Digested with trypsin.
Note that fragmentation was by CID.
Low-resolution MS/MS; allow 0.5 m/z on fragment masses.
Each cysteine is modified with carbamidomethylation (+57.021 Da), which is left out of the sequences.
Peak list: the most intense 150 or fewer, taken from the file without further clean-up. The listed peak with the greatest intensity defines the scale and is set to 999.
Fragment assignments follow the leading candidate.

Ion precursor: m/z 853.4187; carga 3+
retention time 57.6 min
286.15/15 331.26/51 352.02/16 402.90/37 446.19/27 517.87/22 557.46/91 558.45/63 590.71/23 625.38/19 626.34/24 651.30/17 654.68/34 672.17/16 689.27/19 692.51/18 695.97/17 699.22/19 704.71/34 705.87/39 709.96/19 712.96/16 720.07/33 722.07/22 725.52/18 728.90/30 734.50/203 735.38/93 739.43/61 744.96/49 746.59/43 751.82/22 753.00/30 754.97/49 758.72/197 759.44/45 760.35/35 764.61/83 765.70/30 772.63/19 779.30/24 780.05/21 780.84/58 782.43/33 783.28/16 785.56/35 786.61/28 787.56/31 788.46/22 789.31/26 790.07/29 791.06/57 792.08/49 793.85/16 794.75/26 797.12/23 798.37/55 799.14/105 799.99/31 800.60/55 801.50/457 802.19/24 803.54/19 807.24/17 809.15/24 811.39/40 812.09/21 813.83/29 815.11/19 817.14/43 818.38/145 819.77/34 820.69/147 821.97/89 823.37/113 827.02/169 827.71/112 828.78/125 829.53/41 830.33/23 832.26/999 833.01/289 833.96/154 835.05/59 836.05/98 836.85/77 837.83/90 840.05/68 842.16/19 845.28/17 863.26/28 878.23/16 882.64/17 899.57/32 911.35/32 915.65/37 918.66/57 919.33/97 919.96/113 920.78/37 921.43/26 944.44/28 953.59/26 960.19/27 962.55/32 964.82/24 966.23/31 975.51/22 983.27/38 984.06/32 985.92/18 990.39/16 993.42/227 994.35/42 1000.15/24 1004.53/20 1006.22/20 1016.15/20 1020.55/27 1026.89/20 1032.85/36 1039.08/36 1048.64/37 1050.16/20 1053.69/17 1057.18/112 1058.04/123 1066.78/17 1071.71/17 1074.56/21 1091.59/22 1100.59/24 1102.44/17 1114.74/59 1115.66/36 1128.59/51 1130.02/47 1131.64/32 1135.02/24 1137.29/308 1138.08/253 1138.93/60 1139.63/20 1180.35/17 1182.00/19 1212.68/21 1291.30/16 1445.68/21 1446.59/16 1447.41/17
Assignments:
- 331.26: y2+ +RR
- 557.46: y10++
- 734.50: y13++ +GCH
- 799.14: y14++ +E
- 993.42: y17++ +FLQ
- 1137.29: y19++ +CQ
- 758.72: y19+++
- 820.69: y20+++ +W
- 962.55: b7+
- 1091.59: b8+ +E
- 1445.68: b11+ +GCH
- 828.78: b13++ +PL
- 919.33: y16++ or b15-H2O++
- 1057.18: b18++ or y18++
- 1446.59: b11+ 13C
Peptide call: VWCQFLQEGCHPLVTSAVDRR, firm, 99%
Chemical formula: C111H172N34O32S2
Calculated mass: 2557.2318 Da
Mass error: +1.0 ppm
Explained intensity: 20%
Bonds covered: 8 of 20
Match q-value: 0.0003